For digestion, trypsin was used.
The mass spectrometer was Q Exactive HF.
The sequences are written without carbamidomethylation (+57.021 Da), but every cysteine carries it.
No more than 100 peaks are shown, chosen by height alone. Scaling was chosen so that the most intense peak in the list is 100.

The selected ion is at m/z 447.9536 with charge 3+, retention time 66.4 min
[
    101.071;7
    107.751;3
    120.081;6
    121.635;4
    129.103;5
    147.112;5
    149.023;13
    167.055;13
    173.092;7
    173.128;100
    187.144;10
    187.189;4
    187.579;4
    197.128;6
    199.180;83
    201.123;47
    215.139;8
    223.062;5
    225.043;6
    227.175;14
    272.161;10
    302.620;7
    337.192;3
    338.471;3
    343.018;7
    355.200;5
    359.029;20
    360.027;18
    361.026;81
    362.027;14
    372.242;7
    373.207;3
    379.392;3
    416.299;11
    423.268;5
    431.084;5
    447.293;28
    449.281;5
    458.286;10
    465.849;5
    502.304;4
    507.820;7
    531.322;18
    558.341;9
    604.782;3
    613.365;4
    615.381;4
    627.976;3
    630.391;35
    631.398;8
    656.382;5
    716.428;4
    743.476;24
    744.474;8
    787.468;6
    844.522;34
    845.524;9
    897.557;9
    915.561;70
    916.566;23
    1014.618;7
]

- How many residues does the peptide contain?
  Number of residues: 12.

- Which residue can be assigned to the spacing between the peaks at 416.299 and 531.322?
  The two peaks differ by 115.023; this matches aspartate (D), residue mass 115.027.

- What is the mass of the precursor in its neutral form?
  That works out to 1340.839 Da: (m/z − 1.00728) × 3.

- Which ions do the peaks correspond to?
  147.112: y1; 416.299: y3; 531.322: y4; 630.391: y5; 743.476: y6; 372.242: y6(2+); 844.522: y7; 915.561: y8; 458.286: y8(2+); 507.820: y9(2+); 558.341: y10(2+); 227.175: b2; 129.103: y1-18; 613.365: y5-17; 897.557: y8-18; 199.180: a2; 173.092: int(AT); 173.128: int(TV-28); 187.144: int(IT-28); 197.128: int(IT-18); 201.123: int(TV); 215.139: int(IT); 272.161: int(TVA); 373.207: int(TVAT); 631.398: y5 M+1; 744.474: y6 M+1; 845.524: y7 M+1; 916.566: y8 M+1

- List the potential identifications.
  LITVATLVDRLK
Probability correct: 0.99
Alternatives: nothing close

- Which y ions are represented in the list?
  y1, y3, y4, y5, y6, y7, y8, y9 and y10.

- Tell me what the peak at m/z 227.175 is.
  m/z 227.175 represents b2, namely the first 2 residues (LI), charge 1+.

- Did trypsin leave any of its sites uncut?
  1 missed: after R10.